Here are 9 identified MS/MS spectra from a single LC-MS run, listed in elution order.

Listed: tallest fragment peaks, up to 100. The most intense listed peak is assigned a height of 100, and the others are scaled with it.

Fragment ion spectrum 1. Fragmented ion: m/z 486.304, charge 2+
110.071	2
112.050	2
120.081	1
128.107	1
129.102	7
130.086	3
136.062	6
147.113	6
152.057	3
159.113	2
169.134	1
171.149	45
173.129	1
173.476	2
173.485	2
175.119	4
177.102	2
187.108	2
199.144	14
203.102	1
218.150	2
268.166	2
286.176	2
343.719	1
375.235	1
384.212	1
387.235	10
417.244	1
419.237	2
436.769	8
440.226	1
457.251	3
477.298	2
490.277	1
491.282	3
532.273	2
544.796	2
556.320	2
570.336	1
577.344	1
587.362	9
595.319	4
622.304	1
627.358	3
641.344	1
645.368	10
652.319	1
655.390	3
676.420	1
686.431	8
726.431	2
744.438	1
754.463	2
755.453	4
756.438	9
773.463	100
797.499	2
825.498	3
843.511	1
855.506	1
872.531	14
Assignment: VVSVNRVAK
ID confidence: very strong, 99%
Theoretical neutral mass: 970.5924 Da
Peaks accounted for: 773.463 [y7+] | 171.149 [a2+] | 199.144 [b2+] | 872.531 [y8+] | 387.235 [y7++] | 587.362 [y5+] | 756.438 [y7-NH3+] | 436.769 [y8++] | 686.431 [y6+] | 129.102 [y1-H2O+] | 147.113 [y1+] | 755.453 [y7-H2O+] | 457.251 [internal SVNR] | 825.498 [b8+] | 130.086 [y1-NH3+] | 655.390 [b6+] | 159.113 [internal VS-CO] | 218.150 [y2+] | 754.463 [b7+] | 268.166 [b3-H2O+] | 286.176 [b3+] | 477.298 [p-H2O++] | 797.499 [a8+] | 187.108 [internal VS] | 570.336 [y5-NH3+] | 343.719 [y6++] | 855.506 [y8-NH3+]

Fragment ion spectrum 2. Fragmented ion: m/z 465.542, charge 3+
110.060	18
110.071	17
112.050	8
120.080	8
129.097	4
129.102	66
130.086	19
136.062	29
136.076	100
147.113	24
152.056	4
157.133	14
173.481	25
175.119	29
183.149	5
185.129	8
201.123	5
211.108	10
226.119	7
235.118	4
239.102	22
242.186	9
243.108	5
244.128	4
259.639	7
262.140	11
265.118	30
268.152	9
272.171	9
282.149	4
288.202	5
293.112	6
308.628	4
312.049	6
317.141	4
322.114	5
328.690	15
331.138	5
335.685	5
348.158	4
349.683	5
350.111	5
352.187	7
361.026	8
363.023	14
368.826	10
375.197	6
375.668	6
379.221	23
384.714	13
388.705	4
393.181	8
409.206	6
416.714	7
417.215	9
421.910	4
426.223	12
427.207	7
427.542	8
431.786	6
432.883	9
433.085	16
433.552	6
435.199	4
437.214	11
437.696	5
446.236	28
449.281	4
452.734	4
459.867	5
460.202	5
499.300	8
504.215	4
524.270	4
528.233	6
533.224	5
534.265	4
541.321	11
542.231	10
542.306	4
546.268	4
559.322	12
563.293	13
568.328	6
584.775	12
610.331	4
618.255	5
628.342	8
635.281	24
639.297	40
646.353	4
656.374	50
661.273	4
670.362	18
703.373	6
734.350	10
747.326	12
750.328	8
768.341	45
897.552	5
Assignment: KLS[Phospho]DHVNQMDK
ID confidence: very strong, 99%
Theoretical neutral mass: 1393.6061 Da
Peaks accounted for: 129.102 [y1-H2O+] | 147.113 [y1+] | 635.281 [y5+] | 130.086 [y1-NH3+] | 110.071 [imm H] | 563.293 [b5-H3PO4+] | 584.775 [y10-H3PO4++] | 262.140 [y2+] | 734.350 [y6+] | 242.186 [b2+] | 432.883 [p-H3PO4+++] | 393.181 [y3+] | 427.207 [y7-H2O++] | 528.233 [y9-H3PO4++] | 618.255 [y5-NH3+] | 437.696 [b7++] | 331.138 [b5++] | 460.202 [p-NH3+++ isotope] | 459.867 [p-NH3+++] | 244.128 [y2-H2O+] | 504.215 [y4-NH3+] | 452.734 [b8-H3PO4++] | 282.149 [b5-H3PO4++] | 661.273 [b5+] | 388.705 [b7-H3PO4++]

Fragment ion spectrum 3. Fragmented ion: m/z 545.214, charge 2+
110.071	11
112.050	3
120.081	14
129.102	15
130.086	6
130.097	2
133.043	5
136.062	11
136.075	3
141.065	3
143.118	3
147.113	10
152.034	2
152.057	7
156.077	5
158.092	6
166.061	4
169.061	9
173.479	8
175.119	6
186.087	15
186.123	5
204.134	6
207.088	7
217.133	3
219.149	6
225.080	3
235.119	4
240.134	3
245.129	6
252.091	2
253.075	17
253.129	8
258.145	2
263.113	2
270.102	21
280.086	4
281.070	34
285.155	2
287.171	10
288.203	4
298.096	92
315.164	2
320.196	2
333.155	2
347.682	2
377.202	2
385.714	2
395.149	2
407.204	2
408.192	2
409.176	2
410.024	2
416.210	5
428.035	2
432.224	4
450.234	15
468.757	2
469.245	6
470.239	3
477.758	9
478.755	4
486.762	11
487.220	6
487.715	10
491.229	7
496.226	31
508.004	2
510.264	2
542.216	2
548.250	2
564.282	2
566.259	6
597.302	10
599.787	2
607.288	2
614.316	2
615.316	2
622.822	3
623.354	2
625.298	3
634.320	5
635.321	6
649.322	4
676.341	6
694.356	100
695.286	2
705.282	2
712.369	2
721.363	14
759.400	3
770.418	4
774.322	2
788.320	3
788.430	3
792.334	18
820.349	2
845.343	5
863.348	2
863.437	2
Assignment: C[Carbamidomethyl]HPFYT[Phospho]GK
ID confidence: very strong, 99%
Theoretical neutral mass: 1088.4151 Da
Peaks accounted for: 694.356 [y6-H3PO4+] | 298.096 [b2+] | 496.226 [p-H3PO4++] | 270.102 [a2+] | 792.334 [y6+] | 129.102 [y1-H2O+] | 450.234 [y4-H3PO4+] | 120.081 [imm F] | 110.071 [imm H] | 147.113 [y1+] | 287.171 [y3-H3PO4+] | 597.302 [y5-H3PO4+] | 130.086 [y1-NH3+] | 204.134 [y2+] | 245.129 [internal PF] | 186.123 [y2-H2O+] | 416.210 [y7-H3PO4++] | 845.343 [b7-H3PO4+] | 133.043 [a1+] | 235.119 [internal HP] | 280.086 [b2-H2O+] | 788.320 [b6-H3PO4+] | 217.133 [internal PF-CO] | 136.075 [imm Y] | 408.192 [internal PFY] | 347.682 [y6-H3PO4++] | 705.282 [b5+] | 395.149 [b3+] | 774.322 [y6-H2O+] | 542.216 [b4+] | 695.286 [y5+]

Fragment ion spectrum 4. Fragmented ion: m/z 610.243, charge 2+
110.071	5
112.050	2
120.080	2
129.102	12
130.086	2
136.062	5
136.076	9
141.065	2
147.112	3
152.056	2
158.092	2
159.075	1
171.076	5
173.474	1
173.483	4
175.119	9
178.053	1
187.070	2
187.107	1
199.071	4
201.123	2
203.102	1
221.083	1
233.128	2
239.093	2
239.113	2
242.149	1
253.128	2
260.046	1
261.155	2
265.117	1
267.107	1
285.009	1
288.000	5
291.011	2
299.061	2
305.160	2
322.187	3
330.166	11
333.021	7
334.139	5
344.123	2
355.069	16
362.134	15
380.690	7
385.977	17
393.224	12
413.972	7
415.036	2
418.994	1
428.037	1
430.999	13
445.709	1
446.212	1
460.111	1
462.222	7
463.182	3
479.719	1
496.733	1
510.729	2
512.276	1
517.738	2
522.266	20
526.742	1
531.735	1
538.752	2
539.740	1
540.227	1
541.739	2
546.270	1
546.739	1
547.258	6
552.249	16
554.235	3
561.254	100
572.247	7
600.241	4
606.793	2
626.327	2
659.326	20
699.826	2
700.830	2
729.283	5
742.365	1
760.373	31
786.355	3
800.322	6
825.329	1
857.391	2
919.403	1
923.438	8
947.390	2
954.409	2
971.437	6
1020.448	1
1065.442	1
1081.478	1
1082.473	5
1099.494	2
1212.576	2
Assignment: S[Phospho]EYTHEAFR
ID confidence: very strong, 99%
Theoretical neutral mass: 1218.4707 Da
Peaks accounted for: 561.254 [p-H3PO4++] | 760.373 [y6+] | 522.266 [y4+] | 659.326 [y5+] | 362.134 [b3-H3PO4+] | 393.224 [y3+] | 330.166 [y5++] | 136.076 [imm Y] | 175.119 [y1+] | 923.438 [y7+] | 380.690 [y6++] | 462.222 [y7++] | 800.322 [b7-H3PO4+] | 110.071 [imm H] | 729.283 [b6-H3PO4+] | 199.071 [b2-H3PO4+] | 600.241 [b5-H3PO4+] | 463.182 [b4-H3PO4+] | 322.187 [y2+] | 120.080 [imm F] | 239.113 [internal TH] | 947.390 [b8-H3PO4+] | 305.160 [y2-NH3+] | 158.092 [y1-NH3+] | 517.738 [y8-H2O++] | 460.111 [b3+] | 265.117 [internal YT] | 267.107 [internal HE] | 526.742 [y8++] | 742.365 [y6-H2O+]

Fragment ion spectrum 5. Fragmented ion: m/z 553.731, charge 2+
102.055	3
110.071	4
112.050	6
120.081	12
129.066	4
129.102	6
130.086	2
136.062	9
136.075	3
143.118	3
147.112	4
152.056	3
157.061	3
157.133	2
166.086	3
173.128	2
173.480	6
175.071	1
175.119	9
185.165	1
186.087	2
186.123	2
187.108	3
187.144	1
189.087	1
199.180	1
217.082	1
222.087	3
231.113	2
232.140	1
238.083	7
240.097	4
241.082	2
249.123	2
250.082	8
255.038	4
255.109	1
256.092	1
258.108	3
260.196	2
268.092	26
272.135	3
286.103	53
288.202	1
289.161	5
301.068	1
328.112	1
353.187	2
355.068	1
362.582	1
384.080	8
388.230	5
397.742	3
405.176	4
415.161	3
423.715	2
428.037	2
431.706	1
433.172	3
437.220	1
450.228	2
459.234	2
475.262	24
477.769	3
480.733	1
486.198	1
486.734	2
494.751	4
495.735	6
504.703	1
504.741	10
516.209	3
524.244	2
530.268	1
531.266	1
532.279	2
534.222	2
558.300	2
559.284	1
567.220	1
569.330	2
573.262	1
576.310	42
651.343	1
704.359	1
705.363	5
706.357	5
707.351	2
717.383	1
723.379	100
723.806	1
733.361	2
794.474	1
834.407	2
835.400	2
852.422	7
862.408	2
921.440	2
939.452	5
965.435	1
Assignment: S[Phospho]SEFTSVNR
ID confidence: strong, 90%
Could also be: SS[Phospho]EFTSVNR (very weak, 10%)
Localization is not certain.
Theoretical neutral mass: 1105.4441 Da
Peaks accounted for (top candidate): 723.379 [y6+] | 286.103 [b3-H3PO4+] | 576.310 [y5+] | 475.262 [y4+] | 120.081 [imm F] | 504.741 [p-H3PO4++] | 175.119 [y1+] | 384.080 [b3+] | 852.422 [y7+] | 289.161 [y2+] | 388.230 [y3+] | 706.357 [y6-NH3+] | 939.452 [y8+] | 705.363 [y6-H2O+] | 255.038 [b2+] | 157.061 [b2-H3PO4+] | 272.135 [y2-NH3+] | 433.172 [b4-H3PO4+] | 102.055 [imm E] | 187.108 [internal SV] | 921.440 [y8-H2O+] | 834.407 [y7-H2O+] | 835.400 [y7-NH3+] | 249.123 [internal FT] | 231.113 [internal FT-H2O] | 558.300 [y5-H2O+] | 534.222 [b5-H3PO4+] | 353.187 [y6-H2O++] | 189.087 [internal TS] | 559.284 [y5-NH3+] | 217.082 [internal SE]

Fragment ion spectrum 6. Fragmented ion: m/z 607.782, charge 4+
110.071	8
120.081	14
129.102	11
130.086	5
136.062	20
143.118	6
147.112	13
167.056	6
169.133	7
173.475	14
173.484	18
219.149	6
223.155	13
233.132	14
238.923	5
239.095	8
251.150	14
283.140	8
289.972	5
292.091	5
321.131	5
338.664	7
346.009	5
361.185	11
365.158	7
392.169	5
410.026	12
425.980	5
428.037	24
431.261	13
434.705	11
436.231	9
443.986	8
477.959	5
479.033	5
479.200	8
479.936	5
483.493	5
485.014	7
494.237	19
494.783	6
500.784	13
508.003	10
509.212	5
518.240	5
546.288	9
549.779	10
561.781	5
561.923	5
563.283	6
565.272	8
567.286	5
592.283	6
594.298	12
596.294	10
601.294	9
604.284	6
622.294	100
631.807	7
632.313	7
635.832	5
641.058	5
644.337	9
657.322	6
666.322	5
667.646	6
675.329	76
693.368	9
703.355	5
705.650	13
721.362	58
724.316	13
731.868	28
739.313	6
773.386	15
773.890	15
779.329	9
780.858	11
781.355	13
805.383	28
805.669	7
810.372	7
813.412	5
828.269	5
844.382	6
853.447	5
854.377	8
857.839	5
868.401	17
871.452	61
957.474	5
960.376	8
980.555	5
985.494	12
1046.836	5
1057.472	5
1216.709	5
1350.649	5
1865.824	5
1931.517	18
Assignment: HLGADAGVM[Oxidation]ISAS[Phospho]HNPVEDNGIK
ID confidence: strong, 95%
Could also be: HLGADAGVM[Oxidation]IS[Phospho]ASHNPVEDNGIK (very weak, 5%)
Localization is not certain.
Theoretical neutral mass: 2427.0890 Da
Peaks accounted for (top candidate): 622.294 [b7+] | 675.329 [y6+] | 871.452 [y8+] | 721.362 [b8+] | 805.383 [y15-H3PO4++] | 731.868 [y14-H3PO4++] | 494.237 [b5+] | 868.401 [b9+] | 251.150 [b2+] | 781.355 [y14++ isotope] | 431.261 [y4+] | 223.155 [a2+] | 147.112 [y1+] | 724.316 [y13++] | 985.494 [y9+] | 594.298 [a7+] | 780.858 [y14++] | 361.185 [b8++] | 434.705 [b9++] | 129.102 [y1-H2O+] | 596.294 [y11-H3PO4++] | 779.329 [b15++] | 546.288 [y5+] | 693.368 [a8+] | 436.231 [y8++] | 110.071 [imm H] | 283.140 [b6++] | 565.272 [b6+] | 854.377 [y15++] | 632.313 [y12-H3PO4++ isotope] | 631.807 [y12-H3PO4++] | 657.322 [y6-H2O+] | 604.284 [b7-H2O+] | 703.355 [b8-H2O+] | 561.781 [y10++] | 853.447 [y8-H2O+] | 130.086 [y1-NH3+]

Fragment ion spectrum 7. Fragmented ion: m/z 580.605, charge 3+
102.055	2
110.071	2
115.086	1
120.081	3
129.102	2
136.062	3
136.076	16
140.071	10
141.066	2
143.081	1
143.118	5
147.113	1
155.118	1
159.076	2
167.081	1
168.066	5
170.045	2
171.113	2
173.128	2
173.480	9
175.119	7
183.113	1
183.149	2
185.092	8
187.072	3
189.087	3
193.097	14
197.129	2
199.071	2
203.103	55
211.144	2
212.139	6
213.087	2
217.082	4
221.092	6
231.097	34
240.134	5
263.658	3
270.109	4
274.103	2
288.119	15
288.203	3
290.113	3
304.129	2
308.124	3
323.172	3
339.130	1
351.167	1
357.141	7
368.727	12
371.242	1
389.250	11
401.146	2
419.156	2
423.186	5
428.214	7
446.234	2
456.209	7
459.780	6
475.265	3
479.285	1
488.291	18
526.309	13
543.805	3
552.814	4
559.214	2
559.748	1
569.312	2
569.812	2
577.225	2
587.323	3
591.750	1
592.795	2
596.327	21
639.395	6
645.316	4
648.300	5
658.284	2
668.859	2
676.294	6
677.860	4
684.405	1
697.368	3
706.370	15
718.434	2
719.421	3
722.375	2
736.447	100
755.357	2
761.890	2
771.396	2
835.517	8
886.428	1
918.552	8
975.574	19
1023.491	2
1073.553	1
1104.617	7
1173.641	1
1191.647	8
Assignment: TEGYSEGT[Phospho]VPLHTLR
ID confidence: very strong, 99%
Theoretical neutral mass: 1738.7927 Da
Peaks accounted for: 736.447 [y6+] | 203.103 [a2+] | 231.097 [b2+] | 596.327 [y11-H3PO4++] | 975.574 [y9-H3PO4+] | 488.291 [y9-H3PO4++] | 136.076 [imm Y] | 288.119 [b3+] | 706.370 [y13-H3PO4++] | 193.097 [internal GY-CO] | 526.309 [y4+] | 368.727 [y6++] | 389.250 [y3+] | 835.517 [y7+] | 1191.647 [y11-H3PO4+] | 918.552 [y8-H3PO4+] | 175.119 [y1+] | 1104.617 [y10-H3PO4+] | 221.092 [internal GY] | 639.395 [y5+] | 459.780 [y8-H3PO4++] | 552.814 [y10-H3PO4++] | 217.082 [internal SE] | 645.316 [y11++] | 270.109 [b3-H2O+] | 677.860 [y12-H3PO4++] | 719.421 [y6-NH3+] | 308.124 [internal GYS] | 189.087 [internal SE-CO] | 288.203 [y2+] | 263.658 [y4++] | 290.113 [internal GYS-H2O] | 187.072 [internal EG] | 110.071 [imm H] | 755.357 [y13++] | 213.087 [b2-H2O+] | 159.076 [internal EG-CO] | 183.149 [internal PL-CO] | 274.103 [internal SEG] | 102.055 [imm E] | 199.071 [internal SE-H2O] | 718.434 [y6-H2O+] | 211.144 [internal PL] | 592.795 [y10-H2O++] | 197.129 [internal VP] | 1073.553 [y9+] | 371.242 [y3-H2O+]

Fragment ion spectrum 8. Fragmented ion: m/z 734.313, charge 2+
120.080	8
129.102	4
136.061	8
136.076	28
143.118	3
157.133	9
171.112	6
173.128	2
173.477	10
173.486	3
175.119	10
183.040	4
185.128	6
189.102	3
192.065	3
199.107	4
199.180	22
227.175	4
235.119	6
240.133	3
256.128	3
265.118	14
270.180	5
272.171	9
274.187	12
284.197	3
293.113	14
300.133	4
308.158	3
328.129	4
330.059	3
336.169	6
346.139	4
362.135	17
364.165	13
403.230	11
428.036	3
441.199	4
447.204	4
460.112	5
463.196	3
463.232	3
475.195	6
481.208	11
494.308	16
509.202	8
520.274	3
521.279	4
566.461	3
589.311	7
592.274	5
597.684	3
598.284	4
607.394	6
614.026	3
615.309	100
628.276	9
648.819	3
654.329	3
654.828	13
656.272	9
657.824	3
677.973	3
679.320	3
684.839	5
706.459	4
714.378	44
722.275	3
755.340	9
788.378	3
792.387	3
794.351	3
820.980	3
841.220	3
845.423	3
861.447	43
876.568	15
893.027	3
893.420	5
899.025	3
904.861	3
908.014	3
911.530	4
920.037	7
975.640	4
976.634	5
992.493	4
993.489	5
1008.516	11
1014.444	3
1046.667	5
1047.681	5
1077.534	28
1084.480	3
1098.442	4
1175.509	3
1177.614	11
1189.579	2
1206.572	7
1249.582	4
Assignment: YES[Phospho]FFVPDEVR
ID confidence: very strong, 99%
Theoretical neutral mass: 1466.6119 Da
Peaks accounted for: 615.309 [y5+] | 714.378 [y6+] | 861.447 [y7+] | 1077.534 [y9-H3PO4+] | 136.076 [imm Y] | 362.135 [b3-H3PO4+] | 293.113 [b2+] | 265.118 [a2+] | 274.187 [y2+] | 403.230 [y3+] | 1008.516 [y8+] | 175.119 [y1+] | 755.340 [b6-H3PO4+] | 656.272 [b5-H3PO4+] | 120.080 [imm F] | 509.202 [b4-H3PO4+] | 1206.572 [y10-H3PO4+] | 460.112 [b3+] | 598.284 [y5-NH3+] | 441.199 [internal VPDE] | 308.158 [y5++] | 1175.509 [y9+]

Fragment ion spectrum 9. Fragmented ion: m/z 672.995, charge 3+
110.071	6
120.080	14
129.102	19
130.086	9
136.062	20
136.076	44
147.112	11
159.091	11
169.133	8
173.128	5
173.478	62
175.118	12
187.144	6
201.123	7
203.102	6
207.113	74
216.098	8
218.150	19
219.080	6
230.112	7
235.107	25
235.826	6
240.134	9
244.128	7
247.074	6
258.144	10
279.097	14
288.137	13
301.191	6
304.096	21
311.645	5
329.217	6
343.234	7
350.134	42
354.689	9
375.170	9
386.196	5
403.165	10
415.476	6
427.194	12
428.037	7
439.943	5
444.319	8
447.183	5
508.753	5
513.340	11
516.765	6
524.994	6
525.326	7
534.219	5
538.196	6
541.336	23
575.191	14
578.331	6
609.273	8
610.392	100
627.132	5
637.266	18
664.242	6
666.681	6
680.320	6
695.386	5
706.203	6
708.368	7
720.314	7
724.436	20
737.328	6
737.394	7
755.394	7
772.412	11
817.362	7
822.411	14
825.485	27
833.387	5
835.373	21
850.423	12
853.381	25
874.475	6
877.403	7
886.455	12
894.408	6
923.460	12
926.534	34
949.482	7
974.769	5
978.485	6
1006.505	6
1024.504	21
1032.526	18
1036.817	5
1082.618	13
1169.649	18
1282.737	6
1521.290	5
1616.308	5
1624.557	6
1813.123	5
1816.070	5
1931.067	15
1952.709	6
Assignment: AYDMGVLSGVTTNPS[Phospho]LIAK
ID confidence: very strong, 99%
Theoretical neutral mass: 2015.9639 Da
Peaks accounted for: 610.392 [y6-H3PO4+] | 207.113 [a2+] | 136.076 [imm Y] | 350.134 [b3+] | 926.534 [y9-H3PO4+] | 825.485 [y8-H3PO4+] | 235.107 [b2+] | 1024.504 [y9+] | 304.096 [internal DMG] | 724.436 [y7-H3PO4+] | 129.102 [y1-H2O+] | 218.150 [y2+] | 637.266 [b6+] | 1169.649 [y12-H3PO4+] | 822.411 [y7+] | 279.097 [internal YD] | 288.137 [internal MGV] | 1082.618 [y11-H3PO4+] | 923.460 [y8+] | 513.340 [y5-H3PO4+] | 147.112 [y1+] | 403.165 [internal DMGV] | 258.144 [internal LSG] | 354.689 [y6++] | 240.134 [internal LSG-H2O] | 130.086 [y1-NH3+] | 444.319 [y4+] | 216.098 [internal TN] | 609.273 [a6+] | 708.368 [y6+] | 201.123 [y2-NH3+] | 244.128 [internal SGV] | 203.102 [internal TT] | 1282.737 [y13-H3PO4+] | 538.196 [b5+] | 1006.505 [y9-H2O+] | 894.408 [b9+] | 219.080 [internal DM-CO] | 247.074 [internal DM]

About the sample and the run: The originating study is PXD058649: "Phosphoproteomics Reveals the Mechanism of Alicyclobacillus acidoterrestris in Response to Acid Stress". Organism(s): Alicyclobacillus acidoterrestris. The sample: material: cells; medium: AAM medium. Digestion enzyme: trypsin. Spectra were recorded on Q Exactive HF using HCD fragmentation.